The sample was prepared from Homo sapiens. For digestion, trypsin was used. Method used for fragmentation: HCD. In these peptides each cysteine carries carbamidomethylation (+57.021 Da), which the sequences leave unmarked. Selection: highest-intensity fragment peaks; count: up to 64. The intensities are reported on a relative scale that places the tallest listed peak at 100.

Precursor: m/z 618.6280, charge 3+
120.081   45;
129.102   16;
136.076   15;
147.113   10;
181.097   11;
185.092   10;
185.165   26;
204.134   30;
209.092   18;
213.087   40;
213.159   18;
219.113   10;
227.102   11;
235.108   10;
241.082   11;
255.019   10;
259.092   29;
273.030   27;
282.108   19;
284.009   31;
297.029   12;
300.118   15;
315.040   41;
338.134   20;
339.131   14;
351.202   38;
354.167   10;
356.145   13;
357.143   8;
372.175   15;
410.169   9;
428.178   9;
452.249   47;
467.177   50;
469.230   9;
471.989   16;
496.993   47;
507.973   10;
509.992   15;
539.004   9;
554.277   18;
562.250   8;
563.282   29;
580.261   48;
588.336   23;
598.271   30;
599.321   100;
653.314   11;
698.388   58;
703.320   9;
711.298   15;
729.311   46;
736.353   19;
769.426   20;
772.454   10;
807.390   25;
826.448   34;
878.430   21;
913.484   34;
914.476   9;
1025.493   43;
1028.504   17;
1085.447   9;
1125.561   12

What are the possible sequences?
EPEELMPDSGAVFTFGK (confidence 99%)

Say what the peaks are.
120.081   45 [imm F];
129.102   16 [y1-H2O];
136.076   15 [unassigned];
147.113   10 [y1];
181.097   11 [unassigned];
185.092   10 [internal PD-CO];
185.165   26 [unassigned];
204.134   30 [y2];
209.092   18 [b2-H2O];
213.087   40 [internal PD];
213.159   18 [unassigned];
219.113   10 [unassigned];
227.102   11 [b2];
235.108   10 [unassigned];
241.082   11 [internal EE-H2O];
255.019   10 [unassigned];
259.092   29 [internal EE];
273.030   27 [unassigned];
282.108   19 [internal PDS-H2O];
284.009   31 [unassigned];
297.029   12 [unassigned];
300.118   15 [internal PDS];
315.040   41 [unassigned];
338.134   20 [b3-H2O];
339.131   14 [unassigned];
351.202   38 [y3];
354.167   10 [internal EEL-H2O];
356.145   13 [b3];
357.143   8 [internal PDSG];
372.175   15 [internal EEL];
410.169   9 [unassigned];
428.178   9 [internal PDSGA];
452.249   47 [y4];
467.177   50 [b4-H2O];
469.230   9 [internal PEEL];
471.989   16 [unassigned];
496.993   47 [unassigned];
507.973   10 [unassigned];
509.992   15 [unassigned];
539.004   9 [unassigned];
554.277   18 [y11-H2O++];
562.250   8 [unassigned];
563.282   29 [y11++];
580.261   48 [b5-H2O];
588.336   23 [unassigned];
598.271   30 [b5];
599.321   100 [y5];
653.314   11 [unassigned];
698.388   58 [y6];
703.320   9 [unassigned];
711.298   15 [b6-H2O];
729.311   46 [b6];
736.353   19 [unassigned];
769.426   20 [y7];
772.454   10 [unassigned];
807.390   25 [unassigned];
826.448   34 [y8];
878.430   21 [unassigned];
913.484   34 [y9];
914.476   9 [unassigned];
1025.493   43 [unassigned];
1028.504   17 [y10];
1085.447   9 [b10];
1125.561   12 [y11]